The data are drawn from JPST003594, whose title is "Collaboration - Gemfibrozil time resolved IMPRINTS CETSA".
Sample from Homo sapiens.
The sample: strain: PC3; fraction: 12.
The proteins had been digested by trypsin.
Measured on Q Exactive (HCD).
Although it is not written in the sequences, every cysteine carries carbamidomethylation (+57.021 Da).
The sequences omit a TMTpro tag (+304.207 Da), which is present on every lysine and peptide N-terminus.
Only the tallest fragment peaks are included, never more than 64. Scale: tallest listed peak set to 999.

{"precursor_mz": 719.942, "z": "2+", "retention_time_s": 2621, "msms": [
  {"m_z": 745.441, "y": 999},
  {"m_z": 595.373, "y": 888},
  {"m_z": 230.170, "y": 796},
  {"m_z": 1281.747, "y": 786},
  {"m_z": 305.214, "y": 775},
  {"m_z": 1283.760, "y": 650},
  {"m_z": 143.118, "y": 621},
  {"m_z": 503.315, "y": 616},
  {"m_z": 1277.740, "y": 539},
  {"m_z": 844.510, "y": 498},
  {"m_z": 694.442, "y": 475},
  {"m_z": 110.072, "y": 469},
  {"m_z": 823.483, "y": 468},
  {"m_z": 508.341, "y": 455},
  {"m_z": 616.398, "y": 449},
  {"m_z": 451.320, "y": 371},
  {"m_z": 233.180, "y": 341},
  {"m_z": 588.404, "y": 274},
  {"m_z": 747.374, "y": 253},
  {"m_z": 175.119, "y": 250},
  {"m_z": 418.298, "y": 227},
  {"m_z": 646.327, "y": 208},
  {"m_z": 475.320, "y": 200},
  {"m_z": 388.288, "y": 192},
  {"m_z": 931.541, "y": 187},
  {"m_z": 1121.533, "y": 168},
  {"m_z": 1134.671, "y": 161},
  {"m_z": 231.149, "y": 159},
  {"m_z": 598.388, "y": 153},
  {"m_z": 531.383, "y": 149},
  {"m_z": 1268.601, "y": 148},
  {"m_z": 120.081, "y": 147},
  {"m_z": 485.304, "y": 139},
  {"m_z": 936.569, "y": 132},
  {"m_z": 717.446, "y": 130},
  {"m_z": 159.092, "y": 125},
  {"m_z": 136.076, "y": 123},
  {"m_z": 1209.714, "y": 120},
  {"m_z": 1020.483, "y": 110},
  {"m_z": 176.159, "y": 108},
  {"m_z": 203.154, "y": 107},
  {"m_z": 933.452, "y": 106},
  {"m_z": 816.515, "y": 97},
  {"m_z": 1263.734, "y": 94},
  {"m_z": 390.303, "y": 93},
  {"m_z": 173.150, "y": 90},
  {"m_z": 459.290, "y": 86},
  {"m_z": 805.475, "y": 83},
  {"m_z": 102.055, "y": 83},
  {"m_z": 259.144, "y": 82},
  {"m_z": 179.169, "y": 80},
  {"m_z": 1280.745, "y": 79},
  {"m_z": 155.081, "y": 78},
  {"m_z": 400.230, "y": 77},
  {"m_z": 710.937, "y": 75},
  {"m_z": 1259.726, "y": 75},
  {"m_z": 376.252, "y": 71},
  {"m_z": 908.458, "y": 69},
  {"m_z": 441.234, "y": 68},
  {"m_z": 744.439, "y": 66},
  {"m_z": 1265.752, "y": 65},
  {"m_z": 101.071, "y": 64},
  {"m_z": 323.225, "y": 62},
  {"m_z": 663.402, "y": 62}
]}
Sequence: PTIEVSGK
Probability: 0.99
Mods: only the fixed ones
Elemental formula: C52[13C]14H113N11[15N]4O19
Calculated monoisotopic mass: 1437.8688 Da
Intensity explained: 47%
Backbone bonds with an ion: 6 of 7
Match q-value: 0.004
Neutral mass: 1437.869 Da
Order not shown by the fragments: P1-T2
Annotated peaks:
451.320 → y1
508.341 → y2
595.373 → y3
694.442 → y4
823.483 → y5
936.569 → y6
503.315 → b2
616.398 → b3
745.441 → b4
844.510 → b5
931.541 → b6
805.475 → y5-H2O
485.304 → b2-H2O
598.388 → b3-H2O
475.320 → a2
588.404 → a3
717.446 → a4
816.515 → a5
710.937 → parent-H2O++
102.055 → imm(E)
305.214 → cleaved tag